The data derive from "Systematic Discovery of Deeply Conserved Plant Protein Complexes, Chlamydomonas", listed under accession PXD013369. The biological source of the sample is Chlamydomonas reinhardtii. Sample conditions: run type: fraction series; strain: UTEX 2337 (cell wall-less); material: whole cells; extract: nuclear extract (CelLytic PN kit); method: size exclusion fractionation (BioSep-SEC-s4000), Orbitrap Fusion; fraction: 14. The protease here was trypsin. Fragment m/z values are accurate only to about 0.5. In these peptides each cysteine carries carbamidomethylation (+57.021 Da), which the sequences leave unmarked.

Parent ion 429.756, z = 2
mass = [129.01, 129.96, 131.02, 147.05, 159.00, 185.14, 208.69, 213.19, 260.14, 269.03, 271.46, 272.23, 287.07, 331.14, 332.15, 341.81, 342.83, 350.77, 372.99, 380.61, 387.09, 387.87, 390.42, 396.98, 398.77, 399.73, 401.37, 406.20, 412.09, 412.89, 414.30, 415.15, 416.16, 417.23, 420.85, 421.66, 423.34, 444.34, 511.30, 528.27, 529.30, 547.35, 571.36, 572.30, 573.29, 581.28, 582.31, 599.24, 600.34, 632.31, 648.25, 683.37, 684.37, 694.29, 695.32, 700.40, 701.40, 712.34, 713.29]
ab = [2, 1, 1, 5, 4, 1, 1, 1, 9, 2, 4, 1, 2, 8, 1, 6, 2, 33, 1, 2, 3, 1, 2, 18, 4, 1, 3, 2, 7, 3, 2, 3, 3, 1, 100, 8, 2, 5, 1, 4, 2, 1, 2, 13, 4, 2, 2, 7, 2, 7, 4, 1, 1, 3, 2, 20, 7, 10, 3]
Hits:
1. GTQQLALK, high, 99%
Mods: none
Source protein: Large ribosomal subunit protein uL4c (CHLRE_11g479500v5, Q84U22)
Observed mass: 857.497 Da
Labelled peaks: y1 +K 147.05, y2 +L 260.14, y3 +A 331.14, y4 +L 444.34, y5 +Q 572.30, y6 +Q 700.40, y6²⁺ 350.77, y7²⁺ +T 401.37, b2 +GT 159.00, b4 +QQ 415.15, b5 +L 528.27, b6 +A 599.24, b7 +L 712.34, b4-H2O 396.98, b6-NH3 582.31, b7-H2O 694.29, prec-H2O²⁺ 420.85, b5+i 529.30, y5+i 573.29, b6+i 600.34, y6+i 701.40, b7+i 713.29